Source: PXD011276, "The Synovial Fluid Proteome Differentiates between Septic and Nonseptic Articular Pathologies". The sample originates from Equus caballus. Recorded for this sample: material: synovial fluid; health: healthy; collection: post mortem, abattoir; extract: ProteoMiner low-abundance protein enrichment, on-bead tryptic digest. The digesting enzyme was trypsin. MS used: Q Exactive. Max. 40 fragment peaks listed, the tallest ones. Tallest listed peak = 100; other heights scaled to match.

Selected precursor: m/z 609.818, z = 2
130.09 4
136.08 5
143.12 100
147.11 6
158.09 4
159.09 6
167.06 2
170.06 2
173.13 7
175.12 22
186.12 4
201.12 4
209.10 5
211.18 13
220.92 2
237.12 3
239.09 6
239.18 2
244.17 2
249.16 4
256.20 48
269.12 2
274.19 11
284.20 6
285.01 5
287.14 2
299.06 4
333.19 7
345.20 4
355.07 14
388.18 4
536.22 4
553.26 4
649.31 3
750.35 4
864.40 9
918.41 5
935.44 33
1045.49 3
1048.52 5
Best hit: [Carbamidomethyl]-LIANTLC[Carbamidomethyl]NSR
Probability correct: 85%
Competing matches: n/a
Modified residues: carbamidomethylation on the N-terminus and carbamidomethylation on C7
Formula: C49H87N17O17S
Calculated mass: 1217.6187 Da
Share of listed intensity explained: 65%
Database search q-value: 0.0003
Taxon: Equus caballus
Peak annotations:
  175.12 y1
  536.22 y4
  649.31 y5
  750.35 y6
  864.40 y7
  935.44 y8
  1048.52 y9
  284.20 b2
  158.09 y1-NH3
  918.41 y8-NH3
  143.12 a1
  256.20 a2
  269.12 internal ANT-H2O
  287.14 internal ANT